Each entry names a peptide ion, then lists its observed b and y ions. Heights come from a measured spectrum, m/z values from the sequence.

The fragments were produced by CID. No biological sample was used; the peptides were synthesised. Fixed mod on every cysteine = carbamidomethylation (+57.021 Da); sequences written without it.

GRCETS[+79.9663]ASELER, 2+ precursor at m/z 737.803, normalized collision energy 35
214.130 / 3 (b2+) | 304.162 / 10 (y2+) | 374.160 / 2 (b3+) | 386.128 / 2 (b6++) | 417.246 / 57 (y3+) | 421.647 / 1 (b7++)
436.181 / 1 (y7++) | 503.203 / 42 (b4+) | 529.684 / 2 (b9++) | 546.288 / 20 (y4+) | 551.227 / 6 (y9++) | 586.226 / 8 (b10++)
604.251 / 28 (b5+) | 631.242 / 6 (y10++) | 633.320 / 48 (y5+) | 650.747 / 6 (b11++) | 704.357 / 100 (y6+) | 709.292 / 17 (y11++)
771.249 / 6 (b6+) | 842.286 / 7 (b7+) | 871.356 / 17 (y7+) | 929.318 / 2 (b8+) | 972.403 / 14 (y8+) | 1058.361 / 14 (b9+)
1101.446 / 3 (y9+) | 1171.445 / 10 (b10+) | 1261.477 / 10 (y10+) | 1300.488 / 26 (b11+)

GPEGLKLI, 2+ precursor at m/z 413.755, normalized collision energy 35
132.102 / 23 (y1+) | 155.081 / 33 (b2+) | 243.686 / 1 (y4++) | 245.186 / 27 (y2+) | 284.124 / 40 (b3+) | 336.718 / 2 (y6++)
341.146 / 6 (b4+) | 348.208 / 15 (b7++) | 373.281 / 40 (y3+) | 385.245 / 31 (y7++) | 454.230 / 26 (b5+) | 486.365 / 19 (y4+)
543.386 / 89 (y5+) | 582.325 / 27 (b6+) | 672.429 / 40 (y6+) | 695.409 / 100 (b7+)

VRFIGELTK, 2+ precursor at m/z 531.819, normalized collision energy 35
248.160 / 30 (y2+) | 256.177 / 8 (b2+) | 330.700 / 2 (y6++) | 351.700 / 3 (b6++) | 361.245 / 34 (y3+) | 403.245 / 6 (b3+)
404.234 / 2 (y7++) | 408.242 / 2 (b7++) | 458.766 / 69 (b8++) | 482.285 / 5 (y8++) | 490.287 / 3 (y4+) | 516.329 / 18 (b4+)
547.309 / 13 (y5+) | 573.351 / 8 (b5+) | 660.393 / 5 (y6+) | 702.393 / 100 (b6+) | 807.461 / 26 (y7+) | 815.477 / 78 (b7+)
916.525 / 53 (b8+)

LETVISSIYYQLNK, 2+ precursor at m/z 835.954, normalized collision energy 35
243.134 / 2 (b2+) | 261.156 / 6 (y2+) | 344.182 / 5 (b3+) | 374.240 / 10 (y3+) | 443.250 / 12 (b4+) | 502.298 / 23 (y4+)
556.334 / 15 (b5+) | 614.832 / 2 (y10++) | 643.366 / 10 (b6+) | 665.362 / 54 (y5+) | 714.890 / 4 (y12++) | 730.398 / 9 (b7+)
779.412 / 1 (y13++) | 828.425 / 73 (y6+) | 843.482 / 4 (b8+) | 941.509 / 30 (y7+) | 1006.546 / 14 (b9+) | 1028.541 / 49 (y8+)
1115.573 / 100 (y9+) | 1169.609 / 12 (b10+) | 1228.657 / 53 (y10+) | 1297.667 / 13 (b11+) | 1327.726 / 8 (y11+) | 1410.751 / 12 (b12+)
1428.773 / 13 (y12+) | 1524.794 / 7 (b13+)

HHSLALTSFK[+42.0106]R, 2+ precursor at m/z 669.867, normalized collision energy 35
275.125 / 35 (b2+) | 345.224 / 1 (y2+) | 362.157 / 2 (b3+) | 475.241 / 3 (b4+) | 492.293 / 3 (y3+) | 532.809 / 1 (y9++)
546.278 / 6 (b5+) | 579.325 / 8 (y4+) | 582.812 / 2 (b10++) | 601.338 / 85 (y10++) | 659.362 / 8 (b6+) | 680.373 / 13 (y5+)
760.410 / 8 (b7+) | 793.457 / 12 (y6+) | 847.442 / 1 (b8+) | 864.494 / 16 (y7+) | 977.578 / 24 (y8+) | 1064.610 / 100 (y9+)
1164.616 / 3 (b10+) | 1201.669 / 4 (y10+)

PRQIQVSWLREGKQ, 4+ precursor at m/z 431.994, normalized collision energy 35
147.076 / 4 (y1+) | 248.156 / 4 (b4++) | 254.161 / 4 (b2+) | 312.185 / 46 (b5++) | 361.719 / 7 (b6++) | 365.714 / 7 (y6++)
368.205 / 4 (y9+++) | 382.220 / 11 (b3+) | 405.235 / 11 (b7++) | 422.247 / 18 (b10+++) | 458.754 / 18 (y7++) | 461.235 / 14 (y4+)
495.304 / 14 (b4+) | 502.270 / 46 (y8++) | 543.306 / 11 (y13+++) | 551.804 / 100 (y9++) | 615.833 / 21 (y10++) | 623.362 / 14 (b5+)

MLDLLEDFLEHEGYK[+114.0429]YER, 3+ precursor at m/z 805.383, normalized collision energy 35
245.132 / 10 (b2+) | 304.162 / 1 (y2+) | 355.185 / 2 (y4++) | 360.159 / 43 (b3+) | 436.717 / 1 (y5++) | 465.227 / 3 (y6++)
467.225 / 7 (y3+) | 473.243 / 20 (b4+) | 529.749 / 2 (y7++) | 586.327 / 19 (b5+) | 598.278 / 11 (y8++) | 662.799 / 8 (y9++)
678.829 / 2 (b11++) | 709.363 / 10 (y4+) | 715.370 / 12 (b6+) | 719.341 / 12 (y10++) | 743.350 / 4 (b12++) | 771.861 / 2 (b13++)
830.396 / 4 (b7+) | 850.389 / 39 (y12++) | 853.393 / 2 (b14++) | 872.426 / 6 (y5+) | 914.910 / 100 (y13++) | 929.448 / 9 (y6+)
974.461 / 3 (b15++) | 977.465 / 5 (b8+) | 1027.995 / 47 (y15++) | 1055.993 / 2 (b16++) | 1058.490 / 6 (y7+) | 1090.549 / 4 (b9+)
1120.514 / 5 (b17++) | 1195.549 / 4 (y8+) | 1219.592 / 2 (b10+) | 1324.592 / 2 (y9+) | 1542.714 / 1 (b13+)

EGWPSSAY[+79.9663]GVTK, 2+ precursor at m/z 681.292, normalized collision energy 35
248.160 / 2 (y2+) | 373.151 / 7 (b3+) | 404.250 / 3 (y4+) | 470.203 / 2 (b4+) | 495.221 / 100 (y9++) | 557.235 / 1 (b5+)
588.260 / 12 (y10++) | 616.771 / 2 (y11++) | 644.267 / 2 (b6+) | 647.280 / 6 (y5+) | 718.317 / 5 (y6+) | 805.349 / 11 (y7+)
892.381 / 7 (y8+) | 989.434 / 46 (y9+)

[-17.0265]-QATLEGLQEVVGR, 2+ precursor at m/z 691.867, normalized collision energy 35
232.140 / 47 (y2+) | 284.124 / 3 (b3+) | 331.209 / 43 (y3+) | 344.193 / 7 (y6++) | 397.208 / 27 (b4+) | 400.735 / 2 (y7++)
429.246 / 3 (y8++) | 430.277 / 24 (y4+) | 493.767 / 1 (y9++) | 526.251 / 43 (b5+) | 550.309 / 10 (y10++) | 559.320 / 23 (y5+)
583.272 / 21 (b6+) | 600.833 / 8 (y11++) | 636.351 / 3 (y12++) | 687.378 / 2 (y6+) | 696.356 / 8 (b7+) | 800.462 / 7 (y7+)
824.415 / 12 (b8+) | 857.484 / 100 (y8+) | 953.457 / 24 (b9+) | 986.527 / 21 (y9+) | 1052.526 / 49 (b10+) | 1099.611 / 1 (y10+)
1151.594 / 100 (b11+) | 1208.616 / 7 (b12+)

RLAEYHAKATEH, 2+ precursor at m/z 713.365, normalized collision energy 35
285.119 / 1 (y2+) | 386.167 / 12 (y3+) | 457.204 / 17 (y4+) | 470.272 / 19 (b4+) | 485.267 / 21 (b8++) | 520.785 / 3 (b9++)
571.309 / 9 (b10++) | 578.773 / 3 (y10++) | 585.299 / 11 (y5+) | 633.336 / 13 (b5+) | 635.831 / 100 (b11++) | 656.336 / 18 (y6+)
770.394 / 19 (b6+) | 793.395 / 3 (y7+) | 841.432 / 19 (b7+) | 956.458 / 11 (y8+) | 969.526 / 31 (b8+) | 1040.564 / 18 (b9+)
1141.611 / 9 (b10+) | 1270.654 / 32 (b11+)

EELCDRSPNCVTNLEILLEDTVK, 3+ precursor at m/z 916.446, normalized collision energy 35
347.229 / 5 (y3+) | 372.177 / 24 (b3+) | 445.687 / 5 (b7++) | 462.256 / 24 (y4+) | 586.842 / 5 (y10++) | 591.298 / 52 (y5+)
631.250 / 19 (b10++) | 643.864 / 5 (y11++) | 647.234 / 14 (b5+) | 680.785 / 24 (b11++) | 694.388 / 10 (y12++) | 704.383 / 86 (y6+)
731.308 / 33 (b12++) | 743.922 / 19 (y13++) | 788.330 / 52 (b13++) | 803.335 / 33 (b6+) | 817.467 / 100 (y7+) | 823.937 / 33 (y14++)
844.872 / 95 (b14++) | 880.959 / 29 (y15++) | 890.367 / 33 (b7+) | 929.485 / 19 (y16++) | 930.551 / 67 (y8+) | 965.935 / 52 (b16++)
973.001 / 19 (y17++) | 987.420 / 5 (b8+) | 1022.477 / 71 (b17++) | 1051.052 / 5 (y18++) | 1059.593 / 90 (y9+) | 1079.019 / 19 (b18++)
1101.463 / 19 (b9+) | 1108.565 / 14 (y19++) | 1143.541 / 33 (b19++) | 1172.677 / 33 (y10+) | 1188.580 / 24 (y20++) | 1201.054 / 10 (b20++)
1245.122 / 24 (y21++) | 1251.578 / 14 (b21++) | 1261.494 / 10 (b10+) | 1286.720 / 33 (y11+) | 1301.112 / 5 (b22++) | 1360.562 / 14 (b11+)
1387.768 / 33 (y12+) | 1461.610 / 10 (b12+)

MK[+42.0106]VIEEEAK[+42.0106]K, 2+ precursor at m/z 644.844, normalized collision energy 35
302.153 / 58 (b2+) | 317.218 / 18 (y2+) | 322.178 / 2 (b5++) | 323.674 / 1 (y5++) | 388.255 / 23 (y3+) | 401.222 / 67 (b3+)
444.737 / 5 (y7++) | 451.220 / 1 (b7++) | 486.739 / 11 (b8++) | 494.271 / 4 (y8++) | 514.306 / 32 (b4+) | 517.298 / 21 (y4+)
571.792 / 9 (b9++) | 579.324 / 17 (y9++) | 772.391 / 17 (b6+) | 775.383 / 52 (y6+) | 888.467 / 98 (y7+) | 901.434 / 28 (b7+)
972.471 / 33 (b8+) | 987.536 / 100 (y8+) | 1142.576 / 8 (b9+) | 1157.641 / 2 (y9+)

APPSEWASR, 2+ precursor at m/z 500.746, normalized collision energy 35
169.097 / 13 (b2+) | 175.119 / 1 (y1+) | 262.151 / 3 (y2+) | 266.150 / 2 (b3+) | 333.188 / 2 (y3+) | 353.182 / 1 (b4+)
416.701 / 39 (y7++) | 465.227 / 71 (y8++) | 482.225 / 11 (b5+) | 519.267 / 7 (y4+) | 648.310 / 4 (y5+) | 668.304 / 3 (b6+)
735.342 / 6 (y6+) | 739.341 / 5 (b7+) | 832.395 / 100 (y7+)